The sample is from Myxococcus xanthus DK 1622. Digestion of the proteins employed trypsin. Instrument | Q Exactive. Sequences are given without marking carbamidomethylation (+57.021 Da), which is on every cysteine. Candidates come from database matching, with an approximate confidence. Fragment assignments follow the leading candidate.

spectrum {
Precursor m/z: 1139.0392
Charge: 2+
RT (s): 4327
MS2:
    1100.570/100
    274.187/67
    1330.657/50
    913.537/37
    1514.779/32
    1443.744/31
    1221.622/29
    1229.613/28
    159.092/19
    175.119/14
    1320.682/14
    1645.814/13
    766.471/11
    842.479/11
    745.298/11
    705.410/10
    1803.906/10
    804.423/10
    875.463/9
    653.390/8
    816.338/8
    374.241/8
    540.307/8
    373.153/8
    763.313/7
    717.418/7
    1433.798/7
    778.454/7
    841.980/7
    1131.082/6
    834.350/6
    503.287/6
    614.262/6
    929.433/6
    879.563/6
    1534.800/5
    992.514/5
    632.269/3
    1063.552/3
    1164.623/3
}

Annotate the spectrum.
175.119 (y1+ +R), 274.187 (y2+ +V), 804.423 (y8+), 875.463 (y9+ +A), 1100.570 (y11+ +PQ), 1229.613 (y12+ +E), 1330.657 (y13+ +T), 1443.744 (y14+ +L), 1514.779 (y15+ +A), 1645.814 (y16+ +M), 1803.906 (y18+ +GT), 373.153 (b3+ +GEW), 632.269 (b6+ +TGT), 763.313 (b7+ +M), 834.350 (b8+ +A), 614.262 (b6-H2O+), 745.298 (b7-H2O+), 816.338 (b8-H2O+), 929.433 (b9-H2O+), 159.092 (imm. W)

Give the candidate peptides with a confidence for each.
GEWTGTMALTEPQAGSSLADVR (confidence 0.99)

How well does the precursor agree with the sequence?
Calc. m/z 1139.0444, error -4.6 ppm.